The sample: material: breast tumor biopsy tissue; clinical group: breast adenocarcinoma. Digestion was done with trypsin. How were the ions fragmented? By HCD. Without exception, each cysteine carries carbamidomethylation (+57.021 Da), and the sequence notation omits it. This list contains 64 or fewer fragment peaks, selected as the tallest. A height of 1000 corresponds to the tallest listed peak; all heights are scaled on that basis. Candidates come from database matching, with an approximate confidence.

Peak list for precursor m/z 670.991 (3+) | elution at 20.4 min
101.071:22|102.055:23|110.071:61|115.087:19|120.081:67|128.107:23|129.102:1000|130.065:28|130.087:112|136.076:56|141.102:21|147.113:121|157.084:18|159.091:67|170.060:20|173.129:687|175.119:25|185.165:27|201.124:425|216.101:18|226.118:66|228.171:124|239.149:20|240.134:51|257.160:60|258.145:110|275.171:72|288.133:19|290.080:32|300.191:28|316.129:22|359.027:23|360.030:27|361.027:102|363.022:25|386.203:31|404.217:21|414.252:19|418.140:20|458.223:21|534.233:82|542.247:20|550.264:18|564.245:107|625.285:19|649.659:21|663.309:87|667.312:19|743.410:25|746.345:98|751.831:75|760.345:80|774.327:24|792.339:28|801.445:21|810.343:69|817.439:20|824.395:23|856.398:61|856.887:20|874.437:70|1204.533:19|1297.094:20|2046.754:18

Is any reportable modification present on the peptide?
Yes, oxidation on M11.

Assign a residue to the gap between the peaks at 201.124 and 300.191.
Here the gap is 99.067, a match for valine (V) with its residue mass of 99.068.

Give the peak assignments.
y1 +K: 147.113
y2 +Q: 275.171
y3 +E: 404.217
y4 +C: 564.245
y5 +V: 663.309
y6 +M(ox): 810.343
y12^2: 792.339
y13^2 +K: 856.398
b2 +SL: 201.124
b3 +V: 300.191
b6 +KWE: 743.410
y1-H2O: 129.102
y1-NH3: 130.087
y2-H2O: 257.160
y2-NH3: 258.145
y3-H2O: 386.203
y6-CH4SO: 746.345
y12-CH4SO^2: 760.345
y13-CH4SO^2: 824.395
a2: 173.129
parent-CH4SO^3: 649.659
VK internal: 228.171
WE-CO internal: 288.133
CE internal: 290.080
WE internal: 316.129
VKW internal: 414.252
CEQ internal: 418.140
Q immonium: 101.071
E immonium: 102.055
W immonium: 159.091

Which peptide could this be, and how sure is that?
#1 SLVKWESENKM(ox)VCEQK (99%)